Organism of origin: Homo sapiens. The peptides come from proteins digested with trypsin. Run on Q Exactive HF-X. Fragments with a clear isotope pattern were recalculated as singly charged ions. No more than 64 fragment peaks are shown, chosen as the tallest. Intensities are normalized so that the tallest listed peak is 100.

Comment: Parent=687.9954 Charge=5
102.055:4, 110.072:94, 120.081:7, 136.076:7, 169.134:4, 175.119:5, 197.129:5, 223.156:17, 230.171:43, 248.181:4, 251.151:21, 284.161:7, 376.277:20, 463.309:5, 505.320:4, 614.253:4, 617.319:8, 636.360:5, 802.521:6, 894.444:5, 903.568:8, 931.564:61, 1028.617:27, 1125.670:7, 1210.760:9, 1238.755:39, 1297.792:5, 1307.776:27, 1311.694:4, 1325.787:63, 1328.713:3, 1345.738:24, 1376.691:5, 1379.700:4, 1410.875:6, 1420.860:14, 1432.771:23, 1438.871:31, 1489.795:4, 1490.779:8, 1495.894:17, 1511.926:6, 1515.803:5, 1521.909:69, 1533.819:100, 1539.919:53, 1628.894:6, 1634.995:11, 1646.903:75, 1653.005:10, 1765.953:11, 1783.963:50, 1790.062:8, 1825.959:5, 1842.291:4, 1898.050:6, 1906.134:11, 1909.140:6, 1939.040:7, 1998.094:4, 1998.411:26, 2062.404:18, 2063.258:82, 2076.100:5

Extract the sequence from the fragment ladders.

With a charge of 5+, the precursor at m/z 687.9954 amounts to 3434.941 Da as a neutral molecule.

From a start of water plus a proton (19.018), the y ions read from the C-terminal end:
y1 376.277: +357.259 = K(+229.16)
y2 505.320: +129.043 = E
y3 636.360: +131.040 = M
y5 894.444: +258.084 = tentatively E + E
y? 1345.738: +451.294 = unidentified residues
y? 1432.771: +87.033 = S
y? 1533.819: +101.048 = T
y? 1646.903: +113.084 = L/I
y? 1783.963: +137.060 = H
y? 1998.094: +214.131 = a gap that could be L/I + T
Step from the final y ion to the whole peptide (MH+): 1437.85 = unidentified residues

From a start of one proton (1.007), the b ions read from the N-terminal end:
b? 802.521: +801.514 = unidentified residues
b? 931.564: +129.043 = E
b? 1028.617: +97.053 = P
b? 1125.670: +97.053 = P
b? 1238.755: +113.085 = L/I
b? 1325.787: +87.032 = S
b? 1438.871: +113.084 = L/I
b? 1539.919: +101.048 = T
b? 1653.005: +113.086 = L/I
b? 1790.062: +137.057 = H

Result: [801.514]EPPLSLTLHLTS[451.294][258.084]MEK(tmt), incomplete where a mass is shown. Any L could be I.

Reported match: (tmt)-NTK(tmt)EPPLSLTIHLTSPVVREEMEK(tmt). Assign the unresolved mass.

801.514 Da is (tmt)-NTK(tmt), whose residues add up to 801.511.
451.294 Da is PVVR, whose residues add up to 451.291.
258.084 Da is EE, whose residues add up to 258.085.
The peptide's calculated mass is 3434.942 Da.

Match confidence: 0.99
Ion assignments: 376.28 = y1, 505.32 = y2, 636.36 = y3, 894.44 = y5, 1345.74 = y9, 1432.77 = y10, 1533.82 = y11, 1646.90 = y12, 1783.96 = y13, 1998.09 = y15, 802.52 = b3, 931.56 = b4, 1028.62 = b5, 1125.67 = b6, 1238.76 = b7, 1325.79 = b8, 1438.87 = b9, 1539.92 = b10, 1653.01 = b11, 1790.06 = b12, 1328.71 = y9-NH3, 1515.80 = y11-H2O, 1628.89 = y12-H2O, 1765.95 = y13-H2O, 1307.78 = b8-H2O, 1420.86 = b9-H2O, 1521.91 = b10-H2O, 1635.00 = b11-H2O, 903.57 = a4, 1210.76 = a7, 1297.79 = a8, 1410.88 = a9, 1511.93 = a10, 169.13 = int(PV-CO), 197.13 = int(PV), 223.16 = int(IH-CO), 251.15 = int(IH), 284.16 = int(SPV), 102.06 = immonium E, 110.07 = immonium H, 230.17 = whole tag